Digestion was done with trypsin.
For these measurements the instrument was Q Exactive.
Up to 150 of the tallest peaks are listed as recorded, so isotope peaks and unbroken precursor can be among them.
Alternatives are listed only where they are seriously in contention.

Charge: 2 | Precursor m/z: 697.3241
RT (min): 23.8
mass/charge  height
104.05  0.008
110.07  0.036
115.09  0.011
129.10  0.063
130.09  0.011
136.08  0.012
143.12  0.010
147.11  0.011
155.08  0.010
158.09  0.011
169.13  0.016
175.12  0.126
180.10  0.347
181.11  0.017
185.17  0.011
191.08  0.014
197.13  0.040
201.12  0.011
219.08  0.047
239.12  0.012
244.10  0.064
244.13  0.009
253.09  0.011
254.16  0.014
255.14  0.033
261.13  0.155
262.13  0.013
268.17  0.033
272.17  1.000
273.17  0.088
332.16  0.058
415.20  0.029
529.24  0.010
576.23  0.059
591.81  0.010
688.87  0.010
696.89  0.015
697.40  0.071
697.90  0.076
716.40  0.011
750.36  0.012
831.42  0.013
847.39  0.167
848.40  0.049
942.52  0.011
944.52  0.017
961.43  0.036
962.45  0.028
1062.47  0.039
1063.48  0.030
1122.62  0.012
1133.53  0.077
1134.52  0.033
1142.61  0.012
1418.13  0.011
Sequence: LM[Oxidation]ATNPSEFDPR
Estimated probability: 99%
Alternative assignments: none
Mods: oxidation on M2
Theoretical neutral mass: 1392.6344 Da
Intensity explained: 68%
Backbone bonds with an ion: 7 of 11
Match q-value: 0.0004
Measured neutral mass: 1392.634 Da
Peak assignments: {"104.05": "Imm-M", "158.09": "y1-17", "175.12": "y1", "191.08": "int M[Oxidation]A-28", "197.13": "b2-64", "219.08": "int M[Oxidation]A", "254.16": "y2-18", "255.14": "y2-17", "261.13": "b2", "262.13": "b2+i", "268.17": "b3-64", "272.17": "y2", "273.17": "y2+i", "332.16": "b3", "415.20": "b4-18", "529.24": "b5-18", "576.23": "int PSEFD", "750.36": "y6", "847.39": "y7", "848.40": "y7+i", "961.43": "y8", "1062.47": "y9", "1063.48": "y9+i", "1133.53": "y10"}